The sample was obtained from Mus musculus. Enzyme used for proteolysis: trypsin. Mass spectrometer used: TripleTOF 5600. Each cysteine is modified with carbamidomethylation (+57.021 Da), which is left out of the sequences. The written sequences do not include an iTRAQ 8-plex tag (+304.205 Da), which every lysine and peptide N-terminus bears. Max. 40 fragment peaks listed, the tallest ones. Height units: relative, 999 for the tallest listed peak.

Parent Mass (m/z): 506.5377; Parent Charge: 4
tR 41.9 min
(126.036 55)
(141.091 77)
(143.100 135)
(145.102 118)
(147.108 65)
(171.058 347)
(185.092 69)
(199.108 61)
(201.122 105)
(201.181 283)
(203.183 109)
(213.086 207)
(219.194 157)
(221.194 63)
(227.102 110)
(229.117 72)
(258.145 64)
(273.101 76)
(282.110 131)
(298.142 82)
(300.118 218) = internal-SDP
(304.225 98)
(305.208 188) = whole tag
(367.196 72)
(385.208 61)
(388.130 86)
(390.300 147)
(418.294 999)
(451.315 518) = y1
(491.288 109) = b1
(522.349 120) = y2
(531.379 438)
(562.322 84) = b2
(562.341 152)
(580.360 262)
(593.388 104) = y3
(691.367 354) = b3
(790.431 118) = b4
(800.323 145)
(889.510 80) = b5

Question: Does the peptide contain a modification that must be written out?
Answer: Modifications to report: none.

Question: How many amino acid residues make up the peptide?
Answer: 13 residues.

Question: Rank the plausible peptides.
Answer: WAEVVLSDPEAAK
Estimated probability: 99%

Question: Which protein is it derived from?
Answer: Lysosomal acid glucosylceramidase (Gba1, P17439), residues 309 to 321.

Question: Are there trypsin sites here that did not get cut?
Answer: No site was missed.

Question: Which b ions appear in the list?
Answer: b1, b2, b3, b4 and b5.